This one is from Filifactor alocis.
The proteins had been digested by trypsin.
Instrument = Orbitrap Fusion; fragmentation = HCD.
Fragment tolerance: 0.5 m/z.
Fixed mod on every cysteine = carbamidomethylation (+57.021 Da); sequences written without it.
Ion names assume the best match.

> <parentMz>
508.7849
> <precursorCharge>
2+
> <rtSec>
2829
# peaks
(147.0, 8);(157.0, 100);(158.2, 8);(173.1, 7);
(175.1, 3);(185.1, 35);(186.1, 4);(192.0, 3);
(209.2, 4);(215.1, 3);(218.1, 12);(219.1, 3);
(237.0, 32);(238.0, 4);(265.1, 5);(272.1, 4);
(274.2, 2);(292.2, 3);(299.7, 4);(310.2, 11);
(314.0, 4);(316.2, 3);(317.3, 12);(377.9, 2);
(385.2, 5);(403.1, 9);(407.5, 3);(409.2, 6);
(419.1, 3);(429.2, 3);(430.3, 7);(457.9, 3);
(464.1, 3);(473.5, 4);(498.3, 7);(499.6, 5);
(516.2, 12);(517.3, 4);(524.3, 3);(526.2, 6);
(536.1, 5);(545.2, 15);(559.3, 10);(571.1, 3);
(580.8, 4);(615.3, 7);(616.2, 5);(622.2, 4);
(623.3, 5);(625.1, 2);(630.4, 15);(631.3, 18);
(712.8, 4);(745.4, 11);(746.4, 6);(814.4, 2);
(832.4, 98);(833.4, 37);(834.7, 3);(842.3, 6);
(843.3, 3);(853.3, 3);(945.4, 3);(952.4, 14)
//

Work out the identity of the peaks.
ion	m/z
y1 +K	147.0
y2 +A	218.1
y3 +V	317.3
y4 +L	430.3
y5 +E	559.3
y6 +A	630.4
y7 +D	745.4
y8 +S	832.4
y9 +L	945.4
b2 +AL	185.1
b3 +S	272.1
y8-H2O	814.4
a2	157.0
y7 M+1	746.4
y8 M+1	833.4

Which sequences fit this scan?
#1 ALSDAELVAK (confident, 99%)

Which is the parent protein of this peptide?
Protein translocase subunit SecA (secA, E8RK69), residues 32 to 41.

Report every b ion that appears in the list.
b2 and b3.

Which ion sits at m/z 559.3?
m/z 559.3 is identified as y5, representing the last 5 residues (ELVAK), charge 1+.